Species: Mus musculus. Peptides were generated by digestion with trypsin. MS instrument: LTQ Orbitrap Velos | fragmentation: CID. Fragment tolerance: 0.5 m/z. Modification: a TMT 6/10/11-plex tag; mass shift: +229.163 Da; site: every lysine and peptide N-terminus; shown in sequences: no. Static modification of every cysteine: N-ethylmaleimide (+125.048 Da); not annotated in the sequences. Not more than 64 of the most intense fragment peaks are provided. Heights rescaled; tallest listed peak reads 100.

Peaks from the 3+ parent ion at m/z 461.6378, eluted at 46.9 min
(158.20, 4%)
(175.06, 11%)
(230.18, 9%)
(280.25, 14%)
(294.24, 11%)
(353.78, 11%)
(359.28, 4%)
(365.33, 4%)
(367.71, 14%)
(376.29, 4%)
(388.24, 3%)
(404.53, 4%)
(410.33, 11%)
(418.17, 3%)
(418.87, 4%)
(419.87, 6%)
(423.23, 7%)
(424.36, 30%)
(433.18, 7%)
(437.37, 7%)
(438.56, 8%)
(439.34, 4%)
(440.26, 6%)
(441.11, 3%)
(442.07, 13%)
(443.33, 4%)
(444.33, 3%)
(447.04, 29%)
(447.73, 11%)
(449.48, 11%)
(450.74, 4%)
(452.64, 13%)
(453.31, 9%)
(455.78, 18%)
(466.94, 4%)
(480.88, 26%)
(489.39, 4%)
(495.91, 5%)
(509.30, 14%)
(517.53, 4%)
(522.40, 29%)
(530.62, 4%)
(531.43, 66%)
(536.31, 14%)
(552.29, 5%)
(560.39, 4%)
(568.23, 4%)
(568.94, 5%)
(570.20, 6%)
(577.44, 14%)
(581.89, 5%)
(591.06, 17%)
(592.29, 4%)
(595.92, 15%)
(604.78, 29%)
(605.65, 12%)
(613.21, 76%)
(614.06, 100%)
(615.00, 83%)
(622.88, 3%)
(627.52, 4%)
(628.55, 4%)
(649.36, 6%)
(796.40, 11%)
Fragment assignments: 175.06 y1, 423.23 y3, 536.31 y4, 649.36 y5, 796.40 y6, 294.24 b1²⁺, 367.71 b2²⁺, 424.36 b3²⁺, 480.88 b4²⁺, 531.43 b5²⁺, 604.78 b6²⁺, 522.40 b5-H2O²⁺, 595.92 b6-H2O²⁺, 455.78 parent-H2O³⁺
Rank 1: KFLLTFR [very high, 99%]
Mods: only the fixed ones | Formula: C62[13C]8H113N13[15N]2O13 | Calculated mass: 1381.8851 Da | Intensity explained: 33% | Protein's organism: Mus musculus | Measured neutral mass: 1381.892 Da